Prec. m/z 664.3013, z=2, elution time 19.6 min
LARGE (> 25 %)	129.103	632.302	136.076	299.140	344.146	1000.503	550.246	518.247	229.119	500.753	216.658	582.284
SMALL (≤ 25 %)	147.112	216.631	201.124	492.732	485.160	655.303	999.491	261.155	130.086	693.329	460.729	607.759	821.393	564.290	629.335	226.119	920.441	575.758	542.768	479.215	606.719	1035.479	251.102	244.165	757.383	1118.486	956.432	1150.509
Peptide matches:
1. LDDYQERM[+15.9949]NK (prob. 99%)
Calculated monoisotopic mass: 1326.5874 Da
Share of listed intensity explained: 64%
Bond coverage: 8 of 9
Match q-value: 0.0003
Species: Mus musculus
Residues whose order the peaks leave open: R7-M8
Peak annotations:
y1-H2O	129.103
y1-NH3	130.086
immonium Y	136.076
y1	147.112
a2	201.124
b2	229.119
y2	261.155
b3	344.146
y7-CH4SO++	460.729
y7++	492.732
y8-CH4SO++	518.247
y8++	550.246
y4	564.290
y9-CH4SO++	575.758
y9++	607.759
y5-CH4SO	629.335
precursor-CH4SO++	632.302
precursor-H2O++	655.303
y5	693.329
y6	821.393
y8-CH4SO	1035.479
y9-CH4SO	1150.509

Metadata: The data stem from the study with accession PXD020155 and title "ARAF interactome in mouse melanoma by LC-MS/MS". The sample was sourced from Mus musculus. Sample details: strain: NRAS-mutated mouse melanoma cells; material: cultured melanoma cells; medium: HAM F-12 with 10% fetal bovine serum; extract: anti-ARAF immunoprecipitation, on-bead tryptic digest. Proteolysis: trypsin. Run on Q Exactive HF-X, fragmented with HCD.